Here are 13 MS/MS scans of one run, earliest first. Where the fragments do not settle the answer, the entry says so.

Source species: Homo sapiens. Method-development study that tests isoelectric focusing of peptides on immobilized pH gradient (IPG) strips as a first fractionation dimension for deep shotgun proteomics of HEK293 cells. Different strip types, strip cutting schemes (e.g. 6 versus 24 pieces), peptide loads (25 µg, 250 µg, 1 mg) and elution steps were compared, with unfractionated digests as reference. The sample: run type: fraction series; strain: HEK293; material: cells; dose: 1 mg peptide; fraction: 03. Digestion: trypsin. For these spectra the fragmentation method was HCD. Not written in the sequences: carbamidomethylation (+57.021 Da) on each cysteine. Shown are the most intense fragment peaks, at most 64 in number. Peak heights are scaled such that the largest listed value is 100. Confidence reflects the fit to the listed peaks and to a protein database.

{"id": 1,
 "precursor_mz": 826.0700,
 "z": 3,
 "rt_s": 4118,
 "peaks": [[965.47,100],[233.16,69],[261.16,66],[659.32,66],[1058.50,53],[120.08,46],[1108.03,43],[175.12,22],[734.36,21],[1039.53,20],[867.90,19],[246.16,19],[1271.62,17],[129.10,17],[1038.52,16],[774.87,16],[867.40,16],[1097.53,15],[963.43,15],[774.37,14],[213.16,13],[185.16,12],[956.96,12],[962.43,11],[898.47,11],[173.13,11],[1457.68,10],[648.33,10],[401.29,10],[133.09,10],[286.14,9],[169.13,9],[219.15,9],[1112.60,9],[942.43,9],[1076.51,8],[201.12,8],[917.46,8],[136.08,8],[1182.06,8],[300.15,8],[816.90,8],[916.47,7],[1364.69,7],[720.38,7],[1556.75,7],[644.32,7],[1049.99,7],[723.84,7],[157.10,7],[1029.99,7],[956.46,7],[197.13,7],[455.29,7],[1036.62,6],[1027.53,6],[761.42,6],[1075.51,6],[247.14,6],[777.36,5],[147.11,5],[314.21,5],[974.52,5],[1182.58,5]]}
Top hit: LFVGEPVWTAYNRPADHFEAR via the M+1 peak (prob. 90%)
Backbone bonds with an ion: 11 of 20 | Protein match: Acireductone dioxygenase (ADI1, Q9BV57) | Order taken from the database: L1-F2, P6-V7, A10-R13, P14-D16, H17-E19
Annotated peaks: 120.08: immonium F; 129.10: int VG-CO; 136.08: immonium Y; 157.10: int VG; 169.13: int PV-CO; 175.12: y1; 197.13: int PV; 219.15: int FV-CO; 233.16: a2; 246.16: y2; 247.14: int FV; 261.16: b2; 286.14: int VGE; 659.32: y5; 723.84: y12++; 774.37: y13++; 774.87: y13++ iso1; 867.40: y14++; 867.90: y14++ iso1; 942.43: y8; 956.46: y16-H2O++; 956.96: y16-NH3++; 965.47: y16++; 1029.99: y17++; 1049.99: y18-NH3++; 1058.50: y18++; 1108.03: y19++

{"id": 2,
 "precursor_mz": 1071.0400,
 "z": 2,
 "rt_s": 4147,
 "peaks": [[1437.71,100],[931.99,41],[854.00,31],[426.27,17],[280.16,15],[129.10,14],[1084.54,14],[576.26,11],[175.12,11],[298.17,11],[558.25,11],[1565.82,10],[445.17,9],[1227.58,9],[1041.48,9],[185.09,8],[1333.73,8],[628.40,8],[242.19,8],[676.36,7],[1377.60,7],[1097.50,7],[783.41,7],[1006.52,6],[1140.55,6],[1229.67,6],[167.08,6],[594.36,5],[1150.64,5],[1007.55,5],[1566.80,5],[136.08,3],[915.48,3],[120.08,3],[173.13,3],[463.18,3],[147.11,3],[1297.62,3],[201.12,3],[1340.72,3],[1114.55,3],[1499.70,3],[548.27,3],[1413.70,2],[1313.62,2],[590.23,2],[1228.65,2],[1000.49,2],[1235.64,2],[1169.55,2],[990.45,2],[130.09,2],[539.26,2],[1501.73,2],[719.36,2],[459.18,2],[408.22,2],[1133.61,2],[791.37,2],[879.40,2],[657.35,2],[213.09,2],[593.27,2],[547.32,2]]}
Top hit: YDPSLKPLSVSYDQ[Deamidated]ATSLR (prob. 99%)
Backbone bonds with an ion: 10 of 18 | Protein match: Carbonic anhydrase 2 (CA2, P00918) | Order taken from the database: Y1-D2, P3-S4, P7-L8, S11-D13, A15-L18
Annotated peaks: 136.08: immonium Y; 167.08: int PS-H2O; 173.13: int SL-CO; 175.12: y1; 185.09: int PS; 201.12: int SL; 213.09: int DP; 242.19: int LK; 280.16: int PSL-H2O; 298.17: int PSL; 426.27: int PSLK; 445.17: b4-H2O; 463.18: b4; 547.32: y5; 548.27: a5; 558.25: b5-H2O; 576.26: b5; 676.36: y6; 719.36: y13++; 783.41: y14++; 931.99: y17++; 1041.48: y9; 1140.55: y10; 1227.58: y11; 1437.71: y13; 1565.82: y14

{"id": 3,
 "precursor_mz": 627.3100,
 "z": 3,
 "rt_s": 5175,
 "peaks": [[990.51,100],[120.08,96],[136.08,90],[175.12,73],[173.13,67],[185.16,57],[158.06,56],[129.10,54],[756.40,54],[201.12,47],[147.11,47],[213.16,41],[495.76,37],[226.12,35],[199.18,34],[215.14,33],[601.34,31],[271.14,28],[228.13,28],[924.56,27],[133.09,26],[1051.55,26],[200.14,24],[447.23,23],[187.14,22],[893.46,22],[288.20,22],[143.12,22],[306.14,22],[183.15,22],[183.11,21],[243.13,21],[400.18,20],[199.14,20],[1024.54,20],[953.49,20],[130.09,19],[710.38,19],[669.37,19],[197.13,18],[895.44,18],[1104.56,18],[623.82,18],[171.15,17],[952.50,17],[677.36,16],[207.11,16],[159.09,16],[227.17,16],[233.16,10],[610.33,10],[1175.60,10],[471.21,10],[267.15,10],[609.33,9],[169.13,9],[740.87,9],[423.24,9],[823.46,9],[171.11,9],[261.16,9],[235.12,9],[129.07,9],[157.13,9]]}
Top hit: [Carbamyl]-NLEAYAANPHSFVFTR (prob. 90%)
Backbone bonds with an ion: 13 of 15 | Protein match: Suppressor of SWI4 1 homolog (PPAN, Q9NQ55) | Order taken from the database: F12-V13, F14-T15
Annotated peaks: 120.08: immonium F; 136.08: immonium Y; 158.06: b1; 175.12: y1; 271.14: b2; 306.14: int AYA; 400.18: b3; 423.24: y3; 447.23: y7++; 471.21: b4; 495.76: y8++; 623.82: y11++; 669.37: y5; 740.87: y13++; 756.40: y6; 893.46: y7; 990.51: y8; 1104.56: y9; 1175.60: y10

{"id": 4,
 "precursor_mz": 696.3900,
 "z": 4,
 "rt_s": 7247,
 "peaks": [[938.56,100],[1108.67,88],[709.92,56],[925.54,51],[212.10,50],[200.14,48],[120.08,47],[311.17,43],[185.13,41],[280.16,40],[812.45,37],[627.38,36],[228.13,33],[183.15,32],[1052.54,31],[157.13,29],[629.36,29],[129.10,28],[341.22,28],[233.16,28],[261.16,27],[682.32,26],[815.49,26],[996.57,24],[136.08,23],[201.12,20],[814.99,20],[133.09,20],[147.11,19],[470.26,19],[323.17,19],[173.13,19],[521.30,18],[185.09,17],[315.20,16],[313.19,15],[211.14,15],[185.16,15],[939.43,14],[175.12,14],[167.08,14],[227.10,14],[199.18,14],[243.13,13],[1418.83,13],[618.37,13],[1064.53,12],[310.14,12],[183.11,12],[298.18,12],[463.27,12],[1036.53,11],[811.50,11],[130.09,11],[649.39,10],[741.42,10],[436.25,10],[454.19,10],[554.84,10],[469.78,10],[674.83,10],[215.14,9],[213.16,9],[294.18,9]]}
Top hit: NLLEISGPETVPLPNVPSIALPSKPAK via the M+1 peak (prob. 90%)
Backbone bonds with an ion: 10 of 26 | Protein match: Charged multivesicular body protein 4b (CHMP4B, Q9H444) | Order taken from the database: N1-L2, I5-V11, P12-L13, P14-V16, P17-I19, A20-L21, P22-K24, P25-A26
Annotated peaks: 129.10: y1-H2O; 130.09: y1-NH3; 147.11: y1; 200.14: a2; 201.12: y2-NH3; 228.13: b2; 298.18: y3-NH3; 311.17: int PNV; 313.19: int PSK; 315.20: y3; 341.22: b3; 470.26: b4; 521.30: int PLPNV; 554.84: y11++; 627.38: y6; 709.92: y14++; 811.50: y8; 814.99: y16++; 815.49: y16++ iso1; 1036.53: b10-H2O; 1108.67: y11; 1418.83: y14

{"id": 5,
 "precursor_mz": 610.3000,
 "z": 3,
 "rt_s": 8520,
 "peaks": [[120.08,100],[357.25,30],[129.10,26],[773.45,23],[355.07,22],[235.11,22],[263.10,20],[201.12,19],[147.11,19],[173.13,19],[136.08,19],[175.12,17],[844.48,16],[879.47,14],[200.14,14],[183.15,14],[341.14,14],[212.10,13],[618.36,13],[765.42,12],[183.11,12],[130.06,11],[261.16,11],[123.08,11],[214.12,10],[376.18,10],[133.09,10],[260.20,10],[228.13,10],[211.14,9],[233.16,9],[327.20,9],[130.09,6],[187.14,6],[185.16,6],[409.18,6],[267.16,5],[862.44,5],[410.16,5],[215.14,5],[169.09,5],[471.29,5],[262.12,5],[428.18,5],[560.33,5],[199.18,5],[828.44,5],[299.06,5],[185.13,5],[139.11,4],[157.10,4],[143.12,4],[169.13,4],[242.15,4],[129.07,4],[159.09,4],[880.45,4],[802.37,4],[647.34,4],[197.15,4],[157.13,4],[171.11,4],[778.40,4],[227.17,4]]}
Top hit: QVPN[Deamidated]ESFFNFFNPLK (prob. 50%); alternatively QVPNESFFN[Deamidated]FFNPLK (prob. 30%); alternatively Q[Deamidated]VPNESFFNFFNPLK (prob. 10%); alternatively QVPNESFFNFFNPLK via the M+1 peak (prob. 5%)
Protein match: Nucleosome assembly protein 1-like 4 (NAP1L4, Q99733)
Annotated peaks (best match): 120.08: immonium F; 129.10: y1-H2O; 130.09: y1-NH3; 147.11: y1; 200.14: a2; 228.13: b2; 260.20: y2; 357.25: y3; 409.18: int FFN; 471.29: y4; 618.36: y5; 765.42: y6; 862.44: y7-NH3; 879.47: y7

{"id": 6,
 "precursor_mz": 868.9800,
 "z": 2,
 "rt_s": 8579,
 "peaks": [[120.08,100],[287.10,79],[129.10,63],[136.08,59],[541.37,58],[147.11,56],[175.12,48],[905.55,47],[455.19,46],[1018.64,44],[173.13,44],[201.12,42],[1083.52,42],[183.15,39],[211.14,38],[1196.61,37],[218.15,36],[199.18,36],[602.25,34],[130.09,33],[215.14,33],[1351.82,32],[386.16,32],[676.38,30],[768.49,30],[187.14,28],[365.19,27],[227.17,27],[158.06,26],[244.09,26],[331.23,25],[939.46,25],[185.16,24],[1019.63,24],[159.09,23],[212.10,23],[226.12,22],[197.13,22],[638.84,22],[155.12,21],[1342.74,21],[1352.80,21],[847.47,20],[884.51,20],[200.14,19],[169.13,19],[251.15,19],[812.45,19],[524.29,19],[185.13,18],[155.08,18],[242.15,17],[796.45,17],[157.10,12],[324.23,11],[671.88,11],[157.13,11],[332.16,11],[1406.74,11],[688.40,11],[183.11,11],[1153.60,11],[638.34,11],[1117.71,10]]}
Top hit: [Carbamyl]-NEVSFVIHNLPIIAK (prob. 90%)
Backbone bonds with an ion: 12 of 14 | Protein match: Selenide, water dikinase 2 (SEPHS2, Q99611) | Order taken from the database: S4-F5, P11-I12
Annotated peaks: 120.08: immonium F; 129.10: y1-H2O; 130.09: y1-NH3; 147.11: y1; 157.13: int IA-CO; 158.06: b1; 183.15: int LP-CO; 185.13: int IA; 199.18: int II-CO; 200.14: y2-H2O; 201.12: y2-NH3; 211.14: int LP; 218.15: y2; 227.17: int II; 251.15: int IH; 287.10: b2; 324.23: int LPI; 331.23: y3; 365.19: int IHN; 386.16: b3; 455.19: b4-H2O; 541.37: y5; 602.25: b5-H2O; 768.49: y7; 905.55: y8; 1018.64: y9; 1083.52: b9; 1117.71: y10; 1196.61: b10; 1351.82: y12; 1406.74: b12

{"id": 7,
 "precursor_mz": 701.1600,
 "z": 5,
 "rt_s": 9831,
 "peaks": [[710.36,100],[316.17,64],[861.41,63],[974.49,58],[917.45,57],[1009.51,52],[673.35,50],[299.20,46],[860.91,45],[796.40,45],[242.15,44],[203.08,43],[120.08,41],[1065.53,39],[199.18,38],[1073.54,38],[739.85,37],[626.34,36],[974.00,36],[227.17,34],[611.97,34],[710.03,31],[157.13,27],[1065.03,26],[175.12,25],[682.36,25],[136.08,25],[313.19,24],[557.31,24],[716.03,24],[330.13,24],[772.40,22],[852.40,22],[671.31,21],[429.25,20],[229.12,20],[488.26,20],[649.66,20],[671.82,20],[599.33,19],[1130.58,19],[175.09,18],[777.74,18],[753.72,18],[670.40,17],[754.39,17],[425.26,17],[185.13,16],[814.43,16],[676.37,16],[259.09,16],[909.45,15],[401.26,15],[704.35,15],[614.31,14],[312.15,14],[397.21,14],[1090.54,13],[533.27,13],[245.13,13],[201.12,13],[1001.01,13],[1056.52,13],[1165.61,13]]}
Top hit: MALIQLGSVEEAIQALIELHNHDLGENHHLR via the M+1 peak (prob. 75%); alternatively MALIQ[Deamidated]LGSVEEAIQALIELHNHDLGENHHLR (prob. 5%); alternatively MALIQLGSVEEAIQ[Deamidated]ALIELHNHDLGENHHLR (prob. 5%)
Protein match: Polypyrimidine tract-binding protein 3 (PTBP3, O95758)
Annotated peaks (best match): 157.13: int AL-CO; 175.09: a2; 175.12: y1; 185.13: int AL; 199.18: int LI-CO; 201.12: int VE-CO; 203.08: b2; 227.17: int LI; 229.12: int VE; 242.15: int IQ; 259.09: int EE; 313.19: int AIQ; 316.17: b3; 330.13: int EEA; 401.26: a4; 425.26: y3; 429.25: b4; 488.26: y8++; 557.31: b5; 611.97: y15+++; 614.31: y10++; 649.66: y16+++; 670.40: b6; 671.31: y11++; 673.35: y17+++; 676.37: y5; 716.03: y18+++; 739.85: y12++; 753.72: y19+++; 796.40: y13++; 852.40: y14-NH3++; 860.91: y14++; 861.41: y14++ iso1; 917.45: y15++; 974.00: y16++; 974.49: y16++ iso1; 1001.01: y17-NH3++; 1009.51: y17++; 1065.03: y18-NH3++; 1065.53: y18-NH3++ iso1; 1073.54: y18++; 1090.54: y9; 1165.61: y20++

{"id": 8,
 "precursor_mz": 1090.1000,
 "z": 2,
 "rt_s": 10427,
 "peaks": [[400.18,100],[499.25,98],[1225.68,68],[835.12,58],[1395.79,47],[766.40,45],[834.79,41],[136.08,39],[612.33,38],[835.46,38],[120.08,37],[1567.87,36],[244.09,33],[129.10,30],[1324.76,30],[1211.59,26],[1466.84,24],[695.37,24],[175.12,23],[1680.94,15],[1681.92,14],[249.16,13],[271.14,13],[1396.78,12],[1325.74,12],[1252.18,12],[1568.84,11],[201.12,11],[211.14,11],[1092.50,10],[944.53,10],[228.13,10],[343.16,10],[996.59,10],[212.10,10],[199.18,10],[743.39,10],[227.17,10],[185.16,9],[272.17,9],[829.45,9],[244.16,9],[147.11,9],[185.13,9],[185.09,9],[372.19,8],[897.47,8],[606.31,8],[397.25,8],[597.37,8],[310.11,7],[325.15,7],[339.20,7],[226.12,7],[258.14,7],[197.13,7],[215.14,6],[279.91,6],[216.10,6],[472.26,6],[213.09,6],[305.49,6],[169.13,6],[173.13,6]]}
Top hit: [Carbamyl]-INEVLTAAVTQASLQSIIHK (prob. 99%)
Backbone bonds with an ion: 12 of 19 | Protein match: WW domain-containing adapter protein with coiled-coil (WAC, Q9BTA9) | Order taken from the database: I1-N2, T10-Q11, A12-Q15, S16-I17, I18-H19
Annotated peaks: 129.10: a1; 147.11: y1; 173.13: int VT-CO; 197.13: int LT-H2O; 199.18: int II-CO; 201.12: int VT; 215.14: int LT; 216.10: int QS; 227.17: int II; 244.09: int NE; 271.14: b2; 325.15: int NEV-H2O; 343.16: int NEV; 372.19: a3; 397.25: y3; 400.18: b3; 499.25: b4; 597.37: y5; 612.33: b5; 695.37: b6-H2O; 766.40: b7-H2O; 996.59: y9; 1225.68: y11; 1324.76: y12; 1395.79: y13; 1466.84: y14; 1567.87: y15; 1680.94: y16

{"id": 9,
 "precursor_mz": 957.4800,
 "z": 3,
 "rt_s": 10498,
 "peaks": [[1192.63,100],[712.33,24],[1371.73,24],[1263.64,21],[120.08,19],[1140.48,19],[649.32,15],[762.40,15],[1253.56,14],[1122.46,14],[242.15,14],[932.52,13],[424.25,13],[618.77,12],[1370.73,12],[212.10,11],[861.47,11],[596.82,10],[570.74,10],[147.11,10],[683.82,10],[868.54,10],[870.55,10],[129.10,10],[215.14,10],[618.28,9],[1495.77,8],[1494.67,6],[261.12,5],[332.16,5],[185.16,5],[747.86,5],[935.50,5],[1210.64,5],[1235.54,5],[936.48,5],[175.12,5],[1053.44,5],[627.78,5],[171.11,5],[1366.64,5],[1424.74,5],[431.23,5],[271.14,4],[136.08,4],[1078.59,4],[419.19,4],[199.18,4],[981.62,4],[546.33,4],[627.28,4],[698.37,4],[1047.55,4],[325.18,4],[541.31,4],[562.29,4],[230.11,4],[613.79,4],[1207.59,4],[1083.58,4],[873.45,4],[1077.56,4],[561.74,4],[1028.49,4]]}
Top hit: [Carbamyl]-NLNPHSTMDSILGALAPYAVLSSSNVR (prob. 99%)
Backbone bonds with an ion: 14 of 26 | Protein match: RNA-binding protein 10 (RBM10, P98175) | Order taken from the database: N1-L2, N3-D9, L15-A16, P17-Y18, S23-V26
Annotated peaks: 136.08: immonium Y; 171.11: int LG; 175.12: y1; 212.10: int NP; 242.15: int LGA; 261.12: int PY; 271.14: b2; 325.18: int LNP; 332.16: int APY; 431.23: int PYAV; 561.74: b10-H2O++; 562.29: y5; 570.74: b10++; 596.82: y11++; 618.28: b11-H2O++; 618.77: b11-NH3++; 627.28: b11++; 627.78: b11++ iso1; 649.32: y6; 683.82: b12++; 712.33: b13++; 747.86: b14++; 762.40: y7; 861.47: y8; 932.52: y9; 1053.44: b9; 1077.56: y10-H2O; 1122.46: b10-H2O; 1140.48: b10; 1192.63: y11; 1235.54: b11-H2O; 1253.56: b11; 1366.64: b12

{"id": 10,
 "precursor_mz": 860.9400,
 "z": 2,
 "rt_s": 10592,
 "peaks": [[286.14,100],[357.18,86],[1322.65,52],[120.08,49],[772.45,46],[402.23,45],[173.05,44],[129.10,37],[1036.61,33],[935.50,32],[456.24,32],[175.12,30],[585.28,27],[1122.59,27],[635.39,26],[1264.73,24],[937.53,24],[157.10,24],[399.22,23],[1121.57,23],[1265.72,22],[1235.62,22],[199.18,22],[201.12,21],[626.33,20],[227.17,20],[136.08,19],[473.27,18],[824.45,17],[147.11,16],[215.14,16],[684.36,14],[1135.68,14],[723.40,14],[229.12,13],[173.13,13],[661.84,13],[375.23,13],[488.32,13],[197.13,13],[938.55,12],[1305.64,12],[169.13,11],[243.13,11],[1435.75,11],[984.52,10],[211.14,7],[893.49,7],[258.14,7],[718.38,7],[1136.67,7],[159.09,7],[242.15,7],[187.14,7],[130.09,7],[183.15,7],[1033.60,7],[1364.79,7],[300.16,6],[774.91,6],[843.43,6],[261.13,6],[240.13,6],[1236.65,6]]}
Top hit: [Carbamyl]-ELLSNWYHFLVTR (prob. 99%)
Backbone bonds with an ion: 11 of 12 | Protein match: Nuclear pore complex protein Nup85 (NUP85, Q9BW27) | Order taken from the database: V11-T12
Annotated peaks: 120.08: immonium F; 136.08: immonium Y; 159.09: immonium W; 173.05: b1; 173.13: int LS-CO; 175.12: y1; 199.18: int LL-CO; 201.12: int LS; 227.17: int LL; 258.14: a2; 286.14: b2; 375.23: y3; 399.22: b3; 488.32: y4; 635.39: y5; 661.84: y10++; 718.38: y11++; 772.45: y6; 774.91: y12++; 935.50: y7; 1121.57: y8; 1122.59: y8 iso1; 1235.62: y9; 1305.64: y10-NH3; 1322.65: y10; 1435.75: y11

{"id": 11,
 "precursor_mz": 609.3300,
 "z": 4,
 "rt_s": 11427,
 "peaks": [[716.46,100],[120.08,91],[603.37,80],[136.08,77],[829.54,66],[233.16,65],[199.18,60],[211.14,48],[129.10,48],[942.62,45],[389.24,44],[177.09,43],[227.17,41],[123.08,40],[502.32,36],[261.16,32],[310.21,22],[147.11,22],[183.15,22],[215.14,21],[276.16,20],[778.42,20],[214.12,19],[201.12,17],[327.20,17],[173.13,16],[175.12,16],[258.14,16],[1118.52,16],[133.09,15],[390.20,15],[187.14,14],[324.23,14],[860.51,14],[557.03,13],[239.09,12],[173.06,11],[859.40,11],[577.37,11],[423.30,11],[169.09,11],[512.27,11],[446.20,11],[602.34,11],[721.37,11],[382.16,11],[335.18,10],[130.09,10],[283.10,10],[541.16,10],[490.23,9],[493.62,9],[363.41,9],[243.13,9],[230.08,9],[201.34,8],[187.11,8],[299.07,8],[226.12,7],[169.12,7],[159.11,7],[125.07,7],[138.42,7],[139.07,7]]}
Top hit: FLESVEGNQN[Deamidated]YPLLLLTLLEK (prob. 40%); alternatively FLESVEGN[Deamidated]QNYPLLLLTLLEK (prob. 30%); alternatively FLESVEGNQ[Deamidated]NYPLLLLTLLEK (prob. 20%)
The doubt is over which residue is modified.
Protein match: Exportin-2 (CSE1L, P55060)
Annotated peaks (best match): 120.08: immonium F; 129.10: y1-H2O; 130.09: y1-NH3; 136.08: immonium Y; 147.11: y1; 159.11: int SV-CO; 183.15: int PL-CO; 187.11: int SV; 187.14: int LT-CO; 199.18: int LL-CO; 211.14: int PL; 215.14: int LT; 227.17: int LL; 233.16: a2; 243.13: int LE; 258.14: y2-H2O; 261.16: b2; 276.16: y2; 324.23: int PLL; 389.24: y3; 390.20: b3; 502.32: y4; 603.37: y5; 716.46: y6; 829.54: y7; 942.62: y8

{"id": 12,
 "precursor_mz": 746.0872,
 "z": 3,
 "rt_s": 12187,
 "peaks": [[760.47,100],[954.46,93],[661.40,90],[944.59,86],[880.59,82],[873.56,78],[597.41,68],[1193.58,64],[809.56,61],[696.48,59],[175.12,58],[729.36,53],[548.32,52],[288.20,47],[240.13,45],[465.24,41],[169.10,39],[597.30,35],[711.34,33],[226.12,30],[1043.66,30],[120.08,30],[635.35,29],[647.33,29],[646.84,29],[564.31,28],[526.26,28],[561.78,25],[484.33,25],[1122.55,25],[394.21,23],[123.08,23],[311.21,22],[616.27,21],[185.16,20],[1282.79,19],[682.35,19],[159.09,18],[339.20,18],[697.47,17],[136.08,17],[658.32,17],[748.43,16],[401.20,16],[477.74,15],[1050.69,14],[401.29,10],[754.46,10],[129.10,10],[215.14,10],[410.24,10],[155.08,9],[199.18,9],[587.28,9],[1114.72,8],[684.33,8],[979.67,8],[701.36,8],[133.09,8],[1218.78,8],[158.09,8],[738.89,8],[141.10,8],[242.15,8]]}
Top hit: LTGEWAAPGAPAAVALVLM[Oxidation]LLR (prob. 99%)
Backbone bonds with an ion: 16 of 21 | Protein match: Tumor suppressor ARF (CDKN2A, Q8N726) | Order taken from the database: L1-T2, G3-E4, P8-A10, P11-A12
Annotated peaks: 141.10: int AP-CO; 155.08: int PG; 158.09: y1-NH3; 159.09: immonium W; 169.10: int AP; 175.12: y1; 215.14: b2; 226.12: int APG; 240.13: int AAP; 242.15: int AAV; 288.20: y2; 339.20: int PAAV; 394.21: int PGAPA; 401.20: b4; 401.29: y3; 410.24: int PAAVA; 465.24: int PGAPAA; 484.33: y4-CH4SO; 548.32: y4; 587.28: b5; 597.41: y5-CH4SO; 658.32: b6; 661.40: y5; 696.48: y6-CH4SO; 701.36: a7; 711.34: b7-H2O; 729.36: b7; 754.46: y15++; 760.47: y6; 809.56: y7-CH4SO; 873.56: y7; 880.59: y8-CH4SO; 944.59: y8; 954.46: b10; 979.67: y9-CH4SO; 1043.66: y9; 1122.55: b12; 1193.58: b13; 1282.79: y12

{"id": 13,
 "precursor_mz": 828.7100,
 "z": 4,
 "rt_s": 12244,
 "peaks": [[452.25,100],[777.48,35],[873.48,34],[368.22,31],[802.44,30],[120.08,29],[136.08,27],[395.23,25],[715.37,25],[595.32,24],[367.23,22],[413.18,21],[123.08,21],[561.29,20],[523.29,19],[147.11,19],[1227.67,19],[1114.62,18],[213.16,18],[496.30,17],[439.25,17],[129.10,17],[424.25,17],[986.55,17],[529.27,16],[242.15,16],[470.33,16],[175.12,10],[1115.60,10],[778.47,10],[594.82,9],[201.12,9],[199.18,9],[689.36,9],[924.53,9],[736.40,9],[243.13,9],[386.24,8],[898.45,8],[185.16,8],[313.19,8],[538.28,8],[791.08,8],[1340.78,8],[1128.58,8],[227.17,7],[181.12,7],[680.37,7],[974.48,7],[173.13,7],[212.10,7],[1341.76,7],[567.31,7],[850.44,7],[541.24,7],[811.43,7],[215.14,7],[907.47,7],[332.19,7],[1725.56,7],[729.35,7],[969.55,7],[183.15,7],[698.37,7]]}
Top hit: Q[Deamidated]GLLGAPPAMPLLNGPALSTALLQLALQTQGQK (prob. 45%); alternatively QGLLGAPPAMPLLN[Deamidated]GPALSTALLQLALQTQGQK (prob. 40%)
The doubt is over which residue is modified.
Protein match: Ribonucleoprotein PTB-binding 1 (RAVER1, Q8IY67)
Annotated peaks (best match): 129.10: y1-H2O; 147.11: y1; 242.15: int LGA; 313.19: int QLA; 332.19: y3; 395.23: b4-H2O; 452.25: b5-H2O; 523.29: b6-H2O; 561.29: y5; 689.36: y6; 802.44: y7; 873.48: y8; 969.55: y19++; 986.55: y9; 1114.62: y10; 1340.78: y12